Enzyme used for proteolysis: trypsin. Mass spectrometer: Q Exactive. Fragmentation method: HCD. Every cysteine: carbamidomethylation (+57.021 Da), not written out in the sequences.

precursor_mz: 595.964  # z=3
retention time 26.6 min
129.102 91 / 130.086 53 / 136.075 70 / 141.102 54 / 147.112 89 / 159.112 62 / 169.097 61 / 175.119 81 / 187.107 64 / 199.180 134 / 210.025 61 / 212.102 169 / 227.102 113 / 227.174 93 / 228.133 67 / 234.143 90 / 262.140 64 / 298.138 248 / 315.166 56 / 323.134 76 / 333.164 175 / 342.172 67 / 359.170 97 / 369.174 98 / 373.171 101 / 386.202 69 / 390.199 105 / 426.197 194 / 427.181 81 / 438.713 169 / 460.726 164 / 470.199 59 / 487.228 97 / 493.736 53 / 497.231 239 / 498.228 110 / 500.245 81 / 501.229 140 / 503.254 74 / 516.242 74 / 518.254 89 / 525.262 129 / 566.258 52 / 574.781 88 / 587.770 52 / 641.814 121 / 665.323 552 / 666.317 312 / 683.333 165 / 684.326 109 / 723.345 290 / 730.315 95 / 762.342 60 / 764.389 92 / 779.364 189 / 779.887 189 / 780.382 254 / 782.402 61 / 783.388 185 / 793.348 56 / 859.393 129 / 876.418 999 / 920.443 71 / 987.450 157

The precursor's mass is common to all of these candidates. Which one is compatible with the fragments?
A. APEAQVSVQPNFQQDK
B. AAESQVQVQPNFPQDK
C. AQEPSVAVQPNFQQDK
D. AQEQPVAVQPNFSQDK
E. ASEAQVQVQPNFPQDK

A, that is, APEAQVSVQPNFQQDK. Matching b and y ions: 15 for A, 3 for B, 12 for C, 3 for D and 3 for E.

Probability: 0.99
Annotated peaks: y7+ 876.418, y5+ 665.323, b3+ 298.138, b5+ 497.231, internal-PEAQ 426.197, y6+ 779.364, y5++ 333.164, y7++ 438.713, internal-PN 212.102, b7+ 683.333, y8-NH3+ 987.450, y4-NH3+ 501.229, internal-PEAQV 525.262, y7-NH3+ 859.393, internal-PE 227.102, y3+ 390.199, y3-NH3+ 373.171, b4+ 369.174, internal-QPNF 487.228, internal-PNF 359.170, internal-PNFQQD 730.315, b8-H2O+ 764.389, y1-H2O+ 129.102, y1+ 147.112, y4+ 518.254, y4-H2O+ 500.245, internal-AQVS 386.202, internal-QV 228.133, y2+ 262.140, internal-VS 187.107, internal-VS-CO 159.112, b8+ 782.402, b2+ 169.097, y6-NH3+ 762.342, internal-QVS 315.166, a2+ 141.102, y8-H2O++ 493.736, y1-NH3+ 130.086